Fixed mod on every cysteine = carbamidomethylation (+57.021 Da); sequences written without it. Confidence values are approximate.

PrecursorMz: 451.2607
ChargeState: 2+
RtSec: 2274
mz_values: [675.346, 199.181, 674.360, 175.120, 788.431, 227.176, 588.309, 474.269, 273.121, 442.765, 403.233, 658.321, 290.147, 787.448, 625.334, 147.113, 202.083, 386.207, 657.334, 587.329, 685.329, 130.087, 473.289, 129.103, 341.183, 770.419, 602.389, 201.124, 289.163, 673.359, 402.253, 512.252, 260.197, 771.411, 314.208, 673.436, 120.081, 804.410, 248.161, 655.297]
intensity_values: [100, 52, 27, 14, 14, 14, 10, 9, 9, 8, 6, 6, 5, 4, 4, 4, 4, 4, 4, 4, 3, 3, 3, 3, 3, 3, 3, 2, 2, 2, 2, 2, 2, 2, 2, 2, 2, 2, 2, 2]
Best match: LLSNAIN(+0.98)R, 0.99
PTMs: deamidation on N7
Chemical formula: C38H68N12O13
Monoisotopic mass: 900.5029 Da
Error: +4.4 ppm
Matched intensity: 74%
Species: Homo sapiens
Residues whose order the peaks leave open: none
Matched peaks: {"y6": 675.346, "a2": 199.181, "y1": 175.120, "y7": 788.431, "b2": 227.176, "y5": 588.309, "y4": 474.269, "y2-NH3": 273.121, "y3": 403.233, "y6-NH3": 658.321, "y2": 290.147, "SN internal": 202.083, "y3-NH3": 386.207, "y6-H2O": 657.334, "y7-H2O": 770.419, "LS internal": 201.124, "b3": 314.208}

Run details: This sample is of Homo sapiens origin. Protease for the digest: trypsin. Precursor fragmentation: HCD.